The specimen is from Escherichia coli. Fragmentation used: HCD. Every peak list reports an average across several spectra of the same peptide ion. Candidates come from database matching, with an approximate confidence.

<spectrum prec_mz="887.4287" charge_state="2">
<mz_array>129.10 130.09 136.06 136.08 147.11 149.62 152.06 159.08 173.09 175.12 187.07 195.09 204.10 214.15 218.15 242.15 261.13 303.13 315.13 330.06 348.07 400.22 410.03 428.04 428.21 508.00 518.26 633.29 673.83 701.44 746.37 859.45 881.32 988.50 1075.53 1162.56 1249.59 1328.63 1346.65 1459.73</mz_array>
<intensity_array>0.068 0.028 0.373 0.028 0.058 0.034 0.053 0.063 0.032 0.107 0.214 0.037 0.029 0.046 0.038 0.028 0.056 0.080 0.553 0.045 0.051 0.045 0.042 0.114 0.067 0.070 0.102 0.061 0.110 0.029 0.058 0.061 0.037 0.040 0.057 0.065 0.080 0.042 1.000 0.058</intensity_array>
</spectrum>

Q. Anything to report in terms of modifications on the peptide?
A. No modifications to list.

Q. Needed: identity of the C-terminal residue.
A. R, that is, arginine.

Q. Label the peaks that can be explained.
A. 175.12 -> y1; 518.26 -> y4; 633.29 -> y5; 746.37 -> y6; 859.45 -> y7; 988.50 -> y8; 1075.53 -> y9; 1162.56 -> y10; 1249.59 -> y11; 1346.65 -> y12; 673.83 -> y12^2; 1459.73 -> y13; 187.07 -> b2; 315.13 -> b3; 428.21 -> b4; 1328.63 -> y12-18; 159.08 -> a2; 400.22 -> a4; 214.15 -> int(QL-28); 242.15 -> int(QL)

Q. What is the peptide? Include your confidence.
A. GEQLPSSSELLDEVDR
Confidence: almost certain

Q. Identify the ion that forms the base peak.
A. m/z 1346.65 corresponds to y12, i.e. the last 12 residues (PSSSELLDEVDR), charge 1+.

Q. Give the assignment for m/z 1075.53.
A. It is y9 at m/z 1075.53: the last 9 residues (SELLDEVDR), charge 1+.

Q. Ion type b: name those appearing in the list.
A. b2, b3 and b4.